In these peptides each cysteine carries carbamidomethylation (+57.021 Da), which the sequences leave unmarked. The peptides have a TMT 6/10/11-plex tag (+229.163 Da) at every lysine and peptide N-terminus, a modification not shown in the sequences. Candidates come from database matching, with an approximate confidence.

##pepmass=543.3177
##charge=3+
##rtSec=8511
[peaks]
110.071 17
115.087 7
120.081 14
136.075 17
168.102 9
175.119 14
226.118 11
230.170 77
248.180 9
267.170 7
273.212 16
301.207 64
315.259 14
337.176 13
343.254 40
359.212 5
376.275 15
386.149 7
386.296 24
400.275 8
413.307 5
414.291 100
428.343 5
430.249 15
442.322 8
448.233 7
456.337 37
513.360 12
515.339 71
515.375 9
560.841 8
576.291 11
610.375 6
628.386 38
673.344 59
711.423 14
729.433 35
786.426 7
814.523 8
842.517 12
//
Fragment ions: y1 +R = 175.119; y3 +CL = 448.233; y4 +Q = 576.291; y5 +P = 673.344; y5(2+) = 337.176; y6 +L = 786.426; b1 +L = 343.254; b2 +G = 400.275; b3 +I = 513.360; b4 +D = 628.386; b5 +T = 729.433; b6 +L = 842.517; b4-H2O = 610.375; b5-H2O = 711.423; a1 = 315.259; a6 = 814.523; PQC internal = 386.149; whole tag = 230.170
Best match: LGIDTLLPQCLR (very high)
Formula: C69[13C]4H127N18[15N]O20S
Intensity explained: 45%
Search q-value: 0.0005
Protein match: Ubiquitin carboxyl-terminal hydrolase 36 (Usp36, B1AQJ2)
Organism: Mus musculus
Order taken from the database: C10-L11

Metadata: Species sampled: Mus musculus. Conditions of this sample: material: primary lung fibroblasts; tmt channels: control, hypoosmotic, hyperosmotic, low temperature, high temperature (duplicates) mixed in one run. Digested with trypsin. Peptides were fragmented with HCD and the spectra were recorded on Q Exactive.